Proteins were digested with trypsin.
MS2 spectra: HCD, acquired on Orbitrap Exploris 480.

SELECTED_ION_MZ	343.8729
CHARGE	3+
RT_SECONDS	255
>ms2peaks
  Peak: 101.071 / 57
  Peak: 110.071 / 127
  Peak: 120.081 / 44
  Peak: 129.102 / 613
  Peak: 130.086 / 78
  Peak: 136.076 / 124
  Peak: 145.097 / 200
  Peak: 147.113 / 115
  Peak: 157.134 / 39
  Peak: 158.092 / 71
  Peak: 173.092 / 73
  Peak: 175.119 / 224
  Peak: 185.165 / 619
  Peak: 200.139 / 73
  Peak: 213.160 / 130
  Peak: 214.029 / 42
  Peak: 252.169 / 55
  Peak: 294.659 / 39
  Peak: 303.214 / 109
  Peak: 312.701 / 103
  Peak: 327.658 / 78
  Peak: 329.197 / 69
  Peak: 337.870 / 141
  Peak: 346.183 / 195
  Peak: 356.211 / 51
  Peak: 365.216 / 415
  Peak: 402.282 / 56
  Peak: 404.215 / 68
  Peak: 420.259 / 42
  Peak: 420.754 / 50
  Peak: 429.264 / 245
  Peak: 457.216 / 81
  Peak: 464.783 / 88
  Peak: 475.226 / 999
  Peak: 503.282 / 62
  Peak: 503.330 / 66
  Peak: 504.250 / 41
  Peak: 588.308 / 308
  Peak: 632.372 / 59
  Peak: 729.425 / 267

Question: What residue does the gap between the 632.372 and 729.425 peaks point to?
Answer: The match is proline (P): gap 97.053, residue mass 97.053.

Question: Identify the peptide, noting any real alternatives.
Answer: TAKPETVKR
Certainty: secure
Other contenders: none in contention

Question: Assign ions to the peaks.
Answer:
* 145.097 = a_2
* 158.092 = y_1-NH3
* 173.092 = b_2
* 175.119 = y_1
* 252.169 = y_4++
* 303.214 = y_2
* 337.870 = precursor-H2O+++
* 356.211 = y_6-H2O++
* 365.216 = y_6++
* 402.282 = y_3
* 420.259 = y_7-H2O++
* 420.754 = y_7-NH3++
* 429.264 = y_7++
* 464.783 = y_8++
* 503.330 = y_4
* 632.372 = y_5
* 729.425 = y_6

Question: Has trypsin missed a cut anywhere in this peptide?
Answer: Yes; the enzyme missed 1, after K8.

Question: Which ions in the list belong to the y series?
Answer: y1, y2, y3, y4, y5, y6, y7 and y8.